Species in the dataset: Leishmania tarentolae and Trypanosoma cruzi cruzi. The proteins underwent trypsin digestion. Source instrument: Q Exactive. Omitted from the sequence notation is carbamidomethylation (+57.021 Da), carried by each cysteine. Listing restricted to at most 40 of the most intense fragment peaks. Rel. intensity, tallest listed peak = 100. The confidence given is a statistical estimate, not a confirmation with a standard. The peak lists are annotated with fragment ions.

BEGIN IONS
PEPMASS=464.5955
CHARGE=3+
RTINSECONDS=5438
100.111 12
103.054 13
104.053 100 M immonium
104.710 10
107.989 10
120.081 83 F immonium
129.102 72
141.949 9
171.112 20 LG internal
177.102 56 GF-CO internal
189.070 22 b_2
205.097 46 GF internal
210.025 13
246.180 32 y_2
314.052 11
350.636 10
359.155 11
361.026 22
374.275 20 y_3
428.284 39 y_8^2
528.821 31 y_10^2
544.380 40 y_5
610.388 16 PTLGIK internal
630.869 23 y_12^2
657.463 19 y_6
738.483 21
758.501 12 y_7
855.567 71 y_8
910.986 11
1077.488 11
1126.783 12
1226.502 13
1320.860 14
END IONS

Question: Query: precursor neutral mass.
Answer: First m/z − 1.00728, then × 3: 1390.765 Da.

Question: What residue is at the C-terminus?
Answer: Valine, symbol V.

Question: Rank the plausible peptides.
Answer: MGFSNPTLGIKKV (confidence 99%)

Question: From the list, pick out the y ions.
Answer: y2, y3, y5, y6, y7, y8, y10 and y12.

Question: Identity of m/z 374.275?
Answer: The ion observed at m/z 374.275 is y_3. It represents the last 3 residues (KKV), charge 1+.

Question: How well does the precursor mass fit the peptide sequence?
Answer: Error in ppm: +0.3 (calculated m/z 464.5954).